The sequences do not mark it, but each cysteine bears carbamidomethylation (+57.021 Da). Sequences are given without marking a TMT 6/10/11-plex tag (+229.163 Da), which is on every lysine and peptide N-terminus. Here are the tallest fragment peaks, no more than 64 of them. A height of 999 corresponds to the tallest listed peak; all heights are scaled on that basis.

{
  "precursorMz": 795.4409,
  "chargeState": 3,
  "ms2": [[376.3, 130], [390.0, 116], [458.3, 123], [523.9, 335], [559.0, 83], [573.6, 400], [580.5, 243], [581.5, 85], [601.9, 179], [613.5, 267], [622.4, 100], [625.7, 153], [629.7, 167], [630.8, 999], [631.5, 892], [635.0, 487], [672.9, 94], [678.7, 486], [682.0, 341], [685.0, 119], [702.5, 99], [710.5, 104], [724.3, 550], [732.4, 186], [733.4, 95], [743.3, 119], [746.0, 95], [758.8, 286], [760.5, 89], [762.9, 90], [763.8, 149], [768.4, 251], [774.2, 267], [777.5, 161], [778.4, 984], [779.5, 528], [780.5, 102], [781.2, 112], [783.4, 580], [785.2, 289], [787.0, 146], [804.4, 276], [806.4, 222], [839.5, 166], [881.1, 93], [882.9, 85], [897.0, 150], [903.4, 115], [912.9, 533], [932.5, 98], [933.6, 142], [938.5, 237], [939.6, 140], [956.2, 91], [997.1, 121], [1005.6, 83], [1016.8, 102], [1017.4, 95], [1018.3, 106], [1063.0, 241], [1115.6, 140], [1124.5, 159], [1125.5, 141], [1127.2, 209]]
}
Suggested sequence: KTVQMVDWCPTGFK (almost certain)
Theoretical neutral mass: 2383.3001 Da
Precursor error: +0.3 ppm
Protein: Tubulin alpha-3 chain (TUB3, P09734)
Position in protein: 340-353
Species: Saccharomyces cerevisiae
Stretches of unproven order: K1-Q4, P10-T11, G12-F13
Annotation:
m/z 376.3: y1
m/z 580.5: y3
m/z 778.4: y5
m/z 390.0: y5(2+)
m/z 938.5: y6
m/z 1124.5: y7
m/z 458.3: b4(2+)
m/z 523.9: b5(2+)
m/z 573.6: b6(2+)
m/z 630.8: b7(2+)
m/z 724.3: b8(2+)
m/z 760.5: y5-H2O
m/z 581.5: y3 iso1
m/z 779.5: y5 iso1
m/z 939.6: y6 iso1
m/z 1125.5: y7 iso1

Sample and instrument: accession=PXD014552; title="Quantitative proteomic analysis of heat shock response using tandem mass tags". The origin of the sample is Saccharomyces cerevisiae. Sample details: run type: fraction series; method: TMT 2-plex, multinotch SPS-MS3, Orbitrap Fusion; fraction: super-fraction 5. Low-resolution MS/MS; allow 0.5 m/z on fragment masses.